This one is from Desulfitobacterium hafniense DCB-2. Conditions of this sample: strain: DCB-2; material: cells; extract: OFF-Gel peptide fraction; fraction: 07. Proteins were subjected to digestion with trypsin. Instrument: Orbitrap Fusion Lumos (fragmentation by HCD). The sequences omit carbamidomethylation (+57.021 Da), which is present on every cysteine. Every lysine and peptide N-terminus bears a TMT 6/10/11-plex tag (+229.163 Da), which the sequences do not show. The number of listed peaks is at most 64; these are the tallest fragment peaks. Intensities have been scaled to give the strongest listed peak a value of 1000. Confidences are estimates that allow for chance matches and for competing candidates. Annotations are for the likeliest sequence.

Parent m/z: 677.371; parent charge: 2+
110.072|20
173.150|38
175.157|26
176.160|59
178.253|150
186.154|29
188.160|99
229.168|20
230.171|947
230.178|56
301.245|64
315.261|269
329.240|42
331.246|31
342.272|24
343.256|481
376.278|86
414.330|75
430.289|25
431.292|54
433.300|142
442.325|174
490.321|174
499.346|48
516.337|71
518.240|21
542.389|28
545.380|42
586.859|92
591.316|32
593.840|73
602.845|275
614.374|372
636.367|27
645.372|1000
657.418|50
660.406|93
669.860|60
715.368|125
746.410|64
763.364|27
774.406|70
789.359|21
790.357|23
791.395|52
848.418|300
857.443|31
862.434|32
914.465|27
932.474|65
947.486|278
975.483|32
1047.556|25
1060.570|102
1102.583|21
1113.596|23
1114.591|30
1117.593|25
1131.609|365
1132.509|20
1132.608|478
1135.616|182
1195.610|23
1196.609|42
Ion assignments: {"376.278": "y1", "433.300": "y2", "343.256": "b1", "442.325": "b2", "499.346": "b3", "614.374": "b4", "774.406": "b5", "516.337": "y3-CH4SO", "791.395": "y5-CH4SO", "848.418": "y6-CH4SO", "947.486": "y7-CH4SO", "857.443": "b6-CH4SO", "914.465": "b7-CH4SO", "315.261": "a1", "414.330": "a2", "746.410": "a5", "645.372": "prec-CH4SO²⁺", "230.171": "cleaved tag"}
Candidates:
#1 LVGDCM[+15.9949]GK - 99%
Modifications: oxidation on M6
Elemental formula: C51[13C]8H102N12[15N]2O17S2
Calculated mass: 1352.7198 Da
Share of listed intensity explained: 57%
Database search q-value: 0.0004
Precursor neutral mass: 1352.727 Da
Residues the ladder does not order: none